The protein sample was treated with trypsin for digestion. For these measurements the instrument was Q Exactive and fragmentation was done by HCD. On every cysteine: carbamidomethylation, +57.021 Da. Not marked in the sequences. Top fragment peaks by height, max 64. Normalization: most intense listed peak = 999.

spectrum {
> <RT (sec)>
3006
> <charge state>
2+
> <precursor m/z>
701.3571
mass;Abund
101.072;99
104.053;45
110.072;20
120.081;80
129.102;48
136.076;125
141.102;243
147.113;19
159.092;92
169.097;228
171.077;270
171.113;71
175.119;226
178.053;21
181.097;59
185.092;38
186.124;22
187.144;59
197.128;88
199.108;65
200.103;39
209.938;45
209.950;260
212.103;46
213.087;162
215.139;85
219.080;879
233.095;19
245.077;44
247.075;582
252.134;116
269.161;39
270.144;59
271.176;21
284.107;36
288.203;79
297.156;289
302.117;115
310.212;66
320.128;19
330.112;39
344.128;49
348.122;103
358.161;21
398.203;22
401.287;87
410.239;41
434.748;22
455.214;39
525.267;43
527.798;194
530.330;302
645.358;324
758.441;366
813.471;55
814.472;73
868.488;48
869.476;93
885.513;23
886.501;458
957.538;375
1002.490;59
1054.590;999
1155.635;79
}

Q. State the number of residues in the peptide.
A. 12 residues in total.

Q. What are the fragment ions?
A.
175.119: y1 +R
288.203: y2 +L
401.287: y3 +I
530.330: y4 +E
645.358: y5 +D
758.441: y6 +I
886.501: y7 +Q
957.538: y8 +A
1054.590: y9 +P
527.798: y9 2+
1155.635: y10 +T
247.075: b2 +DM
348.122: b3 +T
271.176: y2-NH3
868.488: y7-H2O
869.476: y7-NH3
434.748: y7-H2O 2+
330.112: b3-H2O
219.080: a2
320.128: a3
141.102: int PA-CO
169.097: int PA
171.113: int TP-CO
181.097: int TP-H2O
199.108: int TP
200.103: int AQ
233.095: int MT
245.077: int DE
252.134: int TPA-H2O
270.144: int TPA
297.156: int PAQ
358.161: int IDE
398.203: int TPAQ
410.239: int PAQI
525.267: int PAQID
101.072: imm. Q
104.053: imm. M

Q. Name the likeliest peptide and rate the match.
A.
1. DMTPAQIDEILR: 0.99

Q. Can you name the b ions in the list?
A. b2 and b3.

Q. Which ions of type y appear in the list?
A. y1, y2, y3, y4, y5, y6, y7, y8, y9 and y10.